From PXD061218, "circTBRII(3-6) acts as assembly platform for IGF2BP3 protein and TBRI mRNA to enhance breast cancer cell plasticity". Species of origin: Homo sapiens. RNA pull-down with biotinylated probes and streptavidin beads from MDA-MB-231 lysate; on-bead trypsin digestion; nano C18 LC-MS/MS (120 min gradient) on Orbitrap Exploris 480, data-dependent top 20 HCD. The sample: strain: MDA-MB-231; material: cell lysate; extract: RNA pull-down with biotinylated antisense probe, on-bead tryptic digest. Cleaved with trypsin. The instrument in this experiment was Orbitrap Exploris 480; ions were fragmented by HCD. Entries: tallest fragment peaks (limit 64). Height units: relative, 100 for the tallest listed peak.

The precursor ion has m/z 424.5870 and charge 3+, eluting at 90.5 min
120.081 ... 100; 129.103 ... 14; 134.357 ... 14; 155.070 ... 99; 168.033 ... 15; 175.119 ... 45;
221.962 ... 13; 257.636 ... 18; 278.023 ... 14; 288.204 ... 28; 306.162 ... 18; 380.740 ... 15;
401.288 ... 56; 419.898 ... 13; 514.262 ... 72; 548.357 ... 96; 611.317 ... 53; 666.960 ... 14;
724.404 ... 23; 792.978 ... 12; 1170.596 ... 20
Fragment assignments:
120.08,imm(F)
548.36,y4
514.26,b4
401.29,y3
611.32,b5
175.12,y1
288.20,y2
724.40,b6
257.64,b4(2+)
306.16,b5(2+)
Possible peptides: {"IREDPLFIIR": 0.99}
Modified residues: none
Monoisotopic mass: 1270.7398 Da
Matched intensity: 68%
Bond coverage: 6 of 9
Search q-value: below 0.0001
Protein match: Pre-mRNA-splicing factor CWC25 homolog (CWC25, Q9NXE8)
Location: 134-143
Measured neutral mass: 1270.739 Da
Order taken from the database: I1-D4